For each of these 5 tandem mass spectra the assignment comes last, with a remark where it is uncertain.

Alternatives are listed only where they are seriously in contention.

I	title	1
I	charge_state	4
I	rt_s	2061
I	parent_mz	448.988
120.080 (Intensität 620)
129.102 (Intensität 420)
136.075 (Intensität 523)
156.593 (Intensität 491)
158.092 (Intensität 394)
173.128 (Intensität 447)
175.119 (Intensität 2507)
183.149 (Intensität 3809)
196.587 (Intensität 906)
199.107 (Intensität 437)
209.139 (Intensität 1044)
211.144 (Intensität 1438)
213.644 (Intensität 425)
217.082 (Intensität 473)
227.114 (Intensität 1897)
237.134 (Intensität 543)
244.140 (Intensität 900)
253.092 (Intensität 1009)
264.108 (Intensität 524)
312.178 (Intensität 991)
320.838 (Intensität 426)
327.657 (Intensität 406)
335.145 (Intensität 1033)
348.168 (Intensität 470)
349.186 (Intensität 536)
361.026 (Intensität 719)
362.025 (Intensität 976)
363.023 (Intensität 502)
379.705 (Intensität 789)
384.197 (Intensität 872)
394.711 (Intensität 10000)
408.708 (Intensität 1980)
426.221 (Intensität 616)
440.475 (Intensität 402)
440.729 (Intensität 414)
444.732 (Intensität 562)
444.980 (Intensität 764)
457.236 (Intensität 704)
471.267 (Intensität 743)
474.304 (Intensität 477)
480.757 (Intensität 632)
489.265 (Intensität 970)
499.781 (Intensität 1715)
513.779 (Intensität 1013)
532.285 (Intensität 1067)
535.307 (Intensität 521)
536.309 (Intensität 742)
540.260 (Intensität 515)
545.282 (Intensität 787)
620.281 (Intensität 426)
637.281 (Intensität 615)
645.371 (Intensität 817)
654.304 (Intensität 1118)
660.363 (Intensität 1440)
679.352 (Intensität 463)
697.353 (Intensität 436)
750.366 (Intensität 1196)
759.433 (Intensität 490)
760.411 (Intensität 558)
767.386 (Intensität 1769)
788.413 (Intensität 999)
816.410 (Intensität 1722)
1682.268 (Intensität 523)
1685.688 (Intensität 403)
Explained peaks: 175.119 [y1] | 312.178 [y2] | 156.593 [y2^2] | 426.221 [y3] | 540.260 [y4] | 654.304 [y5] | 327.657 [y5^2] | 767.386 [y6] | 384.197 [y6^2] | 489.265 [y8^2] | 244.140 [b2] | 679.352 [b7] | 816.410 [b8] | 408.708 [b8^2] | 457.236 [b9^2] | 513.779 [b10^2] | 158.092 [y1-NH3] | 637.281 [y5-NH3] | 750.366 [y6-NH3] | 480.757 [y8-NH3^2] | 227.114 [b2-NH3] | 788.413 [a8] | 444.732 [precursor-NH3^4] | 444.980 [precursor-NH3^4+i]
Leading candidate: SRPLAN(-17.03)GHPILNNNHR (0.70)

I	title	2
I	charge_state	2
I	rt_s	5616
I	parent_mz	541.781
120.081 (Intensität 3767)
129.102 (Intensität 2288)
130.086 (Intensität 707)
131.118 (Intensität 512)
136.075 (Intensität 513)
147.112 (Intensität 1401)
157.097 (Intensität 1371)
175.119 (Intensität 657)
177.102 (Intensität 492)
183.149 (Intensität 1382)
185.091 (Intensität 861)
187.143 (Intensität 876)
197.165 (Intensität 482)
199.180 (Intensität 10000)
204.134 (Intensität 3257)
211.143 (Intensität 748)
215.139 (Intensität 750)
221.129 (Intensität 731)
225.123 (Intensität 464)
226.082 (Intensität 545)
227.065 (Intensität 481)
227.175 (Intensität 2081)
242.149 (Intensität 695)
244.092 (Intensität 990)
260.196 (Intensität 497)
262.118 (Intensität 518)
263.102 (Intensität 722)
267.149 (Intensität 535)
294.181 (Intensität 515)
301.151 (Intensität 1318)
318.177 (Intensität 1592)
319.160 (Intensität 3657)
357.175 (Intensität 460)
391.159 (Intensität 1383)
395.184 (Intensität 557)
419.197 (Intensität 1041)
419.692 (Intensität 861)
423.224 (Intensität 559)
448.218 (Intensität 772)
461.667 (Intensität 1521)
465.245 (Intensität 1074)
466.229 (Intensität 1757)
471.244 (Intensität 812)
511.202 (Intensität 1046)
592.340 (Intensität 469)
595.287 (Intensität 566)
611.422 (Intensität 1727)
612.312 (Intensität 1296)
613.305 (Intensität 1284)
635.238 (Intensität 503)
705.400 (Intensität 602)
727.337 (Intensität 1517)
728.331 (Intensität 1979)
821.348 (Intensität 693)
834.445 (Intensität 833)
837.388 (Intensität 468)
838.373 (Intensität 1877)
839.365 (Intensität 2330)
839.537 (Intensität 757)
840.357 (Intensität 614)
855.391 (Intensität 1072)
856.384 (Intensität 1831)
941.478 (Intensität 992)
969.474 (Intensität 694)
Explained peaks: 147.112 [y1] | 204.134 [y2] | 318.177 [y3] | 465.245 [y4] | 612.312 [y5] | 727.337 [y6] | 856.384 [y7] | 969.474 [y8] | 227.175 [b2] | 471.244 [b4] | 129.102 [y1-H2O] | 130.086 [y1-NH3] | 301.151 [y3-NH3] | 448.218 [y4-NH3] | 595.287 [y5-NH3] | 838.373 [y7-H2O] | 419.692 [y7-H2O^2] | 199.180 [a2] | 262.118 [FN internal] | 263.102 [DF internal] | 120.081 [imm(F)]
Leading candidate: LLQ(+0.98)DFFNGK (0.90)
Modifications: deamidation on Q3
Calculated monoisotopic mass: 1081.5444 Da
Order not shown by the fragments: none

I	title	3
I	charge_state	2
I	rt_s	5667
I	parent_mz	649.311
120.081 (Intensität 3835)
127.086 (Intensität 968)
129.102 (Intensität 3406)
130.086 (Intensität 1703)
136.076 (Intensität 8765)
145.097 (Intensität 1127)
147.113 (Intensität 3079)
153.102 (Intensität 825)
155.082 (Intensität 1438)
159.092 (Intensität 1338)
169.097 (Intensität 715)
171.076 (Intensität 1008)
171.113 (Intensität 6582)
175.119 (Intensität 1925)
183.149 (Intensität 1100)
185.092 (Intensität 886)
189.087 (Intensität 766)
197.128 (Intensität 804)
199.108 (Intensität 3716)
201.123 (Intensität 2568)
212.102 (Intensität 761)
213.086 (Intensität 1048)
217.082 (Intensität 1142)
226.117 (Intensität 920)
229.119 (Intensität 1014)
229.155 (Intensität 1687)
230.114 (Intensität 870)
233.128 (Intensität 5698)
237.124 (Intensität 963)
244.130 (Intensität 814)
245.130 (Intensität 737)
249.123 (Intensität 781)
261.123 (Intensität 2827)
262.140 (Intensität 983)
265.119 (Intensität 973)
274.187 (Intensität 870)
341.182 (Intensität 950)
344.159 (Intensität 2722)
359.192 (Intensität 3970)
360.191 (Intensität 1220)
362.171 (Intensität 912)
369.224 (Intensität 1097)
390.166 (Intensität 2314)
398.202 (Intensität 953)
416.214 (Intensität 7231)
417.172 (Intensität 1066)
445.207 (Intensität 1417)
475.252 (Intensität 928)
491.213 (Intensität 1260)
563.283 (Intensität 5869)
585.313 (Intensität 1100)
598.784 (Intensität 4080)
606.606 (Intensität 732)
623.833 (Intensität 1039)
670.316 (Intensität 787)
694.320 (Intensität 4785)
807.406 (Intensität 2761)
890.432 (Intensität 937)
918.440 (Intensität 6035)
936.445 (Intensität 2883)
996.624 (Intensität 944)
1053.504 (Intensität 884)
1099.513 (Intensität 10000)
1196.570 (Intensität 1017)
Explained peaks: 147.113 [y1] | 262.140 [y2] | 359.192 [y3] | 416.214 [y4] | 563.283 [y5] | 694.320 [y6] | 807.406 [y7] | 936.445 [y8] | 1099.513 [y9] | 1196.570 [y10] | 598.784 [y10^2] | 199.108 [b2] | 362.171 [b3] | 491.213 [b4] | 129.102 [y1-H2O] | 130.086 [y1-NH3] | 244.130 [y2-H2O] | 341.182 [y3-H2O] | 398.202 [y4-H2O] | 918.440 [y8-H2O] | 344.159 [b3-H2O] | 171.113 [a2] | 127.086 [GP-CO internal] | 155.082 [GP internal] | 185.092 [PD-CO internal] | 213.086 [PD internal] | 233.128 [PY-CO internal] | 245.130 [IM internal] | 261.123 [PY internal] | 390.166 [PYT(+27.99) internal] | 120.081 [imm(F)] | 136.076 [imm(Y)]
Leading candidate: TPYT(+27.99)IMFGPDK (0.90)
Modifications: formylation on T4
Calculated monoisotopic mass: 1296.6060 Da
Source protein: Calnexin (CANX, P27824)
Protein's organism: Homo sapiens
Order not shown by the fragments: none

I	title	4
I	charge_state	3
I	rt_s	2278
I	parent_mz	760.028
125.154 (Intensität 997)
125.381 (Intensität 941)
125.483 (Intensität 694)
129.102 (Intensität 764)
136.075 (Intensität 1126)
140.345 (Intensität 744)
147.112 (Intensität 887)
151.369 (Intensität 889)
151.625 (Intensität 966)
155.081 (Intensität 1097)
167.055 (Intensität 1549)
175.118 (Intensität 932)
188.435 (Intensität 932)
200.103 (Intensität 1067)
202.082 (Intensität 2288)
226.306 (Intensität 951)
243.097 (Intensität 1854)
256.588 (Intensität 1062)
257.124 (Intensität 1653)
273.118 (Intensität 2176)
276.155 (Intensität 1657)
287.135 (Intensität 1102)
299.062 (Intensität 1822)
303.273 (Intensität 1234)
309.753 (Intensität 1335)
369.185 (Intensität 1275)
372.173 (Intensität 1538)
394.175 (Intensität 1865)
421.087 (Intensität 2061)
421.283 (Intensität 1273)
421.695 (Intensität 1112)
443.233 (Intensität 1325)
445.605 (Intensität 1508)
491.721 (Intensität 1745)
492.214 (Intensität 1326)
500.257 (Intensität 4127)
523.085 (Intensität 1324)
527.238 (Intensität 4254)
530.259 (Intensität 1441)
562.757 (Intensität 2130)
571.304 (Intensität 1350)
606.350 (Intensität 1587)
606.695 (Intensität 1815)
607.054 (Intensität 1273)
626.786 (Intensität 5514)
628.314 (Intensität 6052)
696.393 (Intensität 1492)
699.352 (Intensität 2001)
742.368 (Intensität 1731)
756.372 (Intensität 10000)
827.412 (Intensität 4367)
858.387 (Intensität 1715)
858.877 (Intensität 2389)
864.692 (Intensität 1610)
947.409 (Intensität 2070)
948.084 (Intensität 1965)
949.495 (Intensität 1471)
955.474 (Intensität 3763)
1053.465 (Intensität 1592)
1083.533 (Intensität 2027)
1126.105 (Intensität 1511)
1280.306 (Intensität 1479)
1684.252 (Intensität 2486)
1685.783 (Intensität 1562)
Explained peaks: 175.118 [y1] | 443.233 [y5] | 500.257 [y6] | 628.314 [y8] | 699.352 [y9] | 756.372 [y10] | 827.412 [y11] | 955.474 [y13] | 1083.533 [y15] | 202.082 [b3] | 273.118 [b4] | 1053.465 [b16] | 369.185 [y4-NH3] | 200.103 [GAA internal] | 257.124 [AGGA internal]
Leading candidate: SGGAPGAGGAGGAGGAAAGAGAAGAGAGGPGGR (0.90)
Modifications: none
Calculated monoisotopic mass: 2277.0595 Da
Source protein: Frizzled-8 (FZD8, Q9H461)
Protein's organism: Homo sapiens
Order not shown by the fragments: S1-G3, P5-A16, G19-A20, G21-A22, G26-A27, G29-G32

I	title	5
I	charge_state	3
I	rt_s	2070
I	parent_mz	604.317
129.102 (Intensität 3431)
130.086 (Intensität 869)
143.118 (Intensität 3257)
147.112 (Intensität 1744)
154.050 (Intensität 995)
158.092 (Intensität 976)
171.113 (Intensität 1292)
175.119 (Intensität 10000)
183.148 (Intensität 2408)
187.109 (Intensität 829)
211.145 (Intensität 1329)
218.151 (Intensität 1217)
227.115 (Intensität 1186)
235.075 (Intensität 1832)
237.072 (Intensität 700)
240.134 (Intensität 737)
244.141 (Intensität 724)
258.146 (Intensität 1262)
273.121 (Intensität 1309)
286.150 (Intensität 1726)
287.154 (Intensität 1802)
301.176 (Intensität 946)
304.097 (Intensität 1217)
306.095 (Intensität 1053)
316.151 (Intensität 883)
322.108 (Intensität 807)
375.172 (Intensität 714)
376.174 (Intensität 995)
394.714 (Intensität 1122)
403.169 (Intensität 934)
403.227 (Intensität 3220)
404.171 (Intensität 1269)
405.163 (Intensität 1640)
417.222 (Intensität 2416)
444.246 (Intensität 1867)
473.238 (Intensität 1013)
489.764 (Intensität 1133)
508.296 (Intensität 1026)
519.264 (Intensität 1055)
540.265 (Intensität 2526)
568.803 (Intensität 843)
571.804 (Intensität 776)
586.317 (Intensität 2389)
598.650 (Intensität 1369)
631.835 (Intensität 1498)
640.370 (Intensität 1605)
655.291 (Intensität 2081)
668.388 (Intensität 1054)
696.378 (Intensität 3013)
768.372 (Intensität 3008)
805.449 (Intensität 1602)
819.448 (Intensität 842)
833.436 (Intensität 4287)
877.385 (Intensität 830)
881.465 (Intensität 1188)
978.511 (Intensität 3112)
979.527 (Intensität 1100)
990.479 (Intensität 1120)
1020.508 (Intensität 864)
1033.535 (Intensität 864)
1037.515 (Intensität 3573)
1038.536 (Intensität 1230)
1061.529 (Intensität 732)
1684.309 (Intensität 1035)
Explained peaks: 175.119 [y1] | 540.265 [y4] | 655.291 [y5] | 768.372 [y6] | 881.465 [y7] | 978.511 [y8] | 489.764 [y8^2] | 244.141 [b2] | 696.378 [b7] | 833.436 [b8] | 417.222 [b8^2] | 158.092 [y1-NH3] | 376.174 [y6-NH3^2] | 227.115 [b2-NH3] | 668.388 [a7] | 598.650 [precursor-NH3^3]
Leading candidate: SRPLANGHPILN(+0.98)NNHR (0.95)
Modifications: deamidation on N12
Calculated monoisotopic mass: 1809.9347 Da
Source protein: Ceramide synthase 2 (CERS2, Q96G23)
Protein's organism: Homo sapiens
Order not shown by the fragments: S1-R2, P3-G7, N13-H15

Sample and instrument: The sample material stems from Homo sapiens. Doxycycline-induced (1 µg/mL, 24 h) tagged SLC in HEK 293 cells; NP-40 lysis, StrepTactin pulldown, SDS elution, SP3 trypsin/Lys-C digestion, C18 stage-tip; label-free nano-LC-MS/MS on Q Exactive with 50 cm C18 column. Digestion was done with trypsin. Spectra from Q Exactive, fragmentation method HCD.